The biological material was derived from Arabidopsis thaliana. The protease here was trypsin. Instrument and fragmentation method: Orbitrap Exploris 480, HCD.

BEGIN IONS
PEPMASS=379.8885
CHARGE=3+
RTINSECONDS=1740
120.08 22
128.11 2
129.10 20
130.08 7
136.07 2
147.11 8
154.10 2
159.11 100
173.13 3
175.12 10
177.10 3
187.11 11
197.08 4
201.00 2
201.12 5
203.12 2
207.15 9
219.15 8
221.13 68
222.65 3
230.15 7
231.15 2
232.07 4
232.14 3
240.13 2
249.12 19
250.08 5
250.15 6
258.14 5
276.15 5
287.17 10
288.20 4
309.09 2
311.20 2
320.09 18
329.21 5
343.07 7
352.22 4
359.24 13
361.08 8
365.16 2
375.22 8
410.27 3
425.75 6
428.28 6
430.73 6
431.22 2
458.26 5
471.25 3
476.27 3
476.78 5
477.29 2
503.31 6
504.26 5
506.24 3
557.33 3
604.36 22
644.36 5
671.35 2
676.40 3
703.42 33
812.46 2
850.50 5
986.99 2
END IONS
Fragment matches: 147.11 = y1, 276.15 = y2, 375.22 = y3, 503.31 = y4, 604.36 = y5, 703.42 = y6, 352.22 = y6++, 850.50 = y7, 425.75 = y7++, 476.27 = y8++, 187.11 = b2, 129.10 = y1-H2O, 130.08 = y1-NH3, 258.14 = y2-H2O, 159.11 = a2, 173.13 = internal VT-CO, 201.12 = internal VT, 221.13 = internal TF-CO, 230.15 = internal TK, 249.12 = internal TF, 311.20 = internal VTK-H2O, 329.21 = internal VTK, 428.28 = internal VTKV, 458.26 = internal TKVE, 120.08 = immonium F
Proposed peptide: SVTFVTKVEK
Match probability: 99%
Molecular formula: C52H88N12O16 | Mass error: -0.4 ppm | Matched intensity: 68% | Bond coverage: 8 of 9 | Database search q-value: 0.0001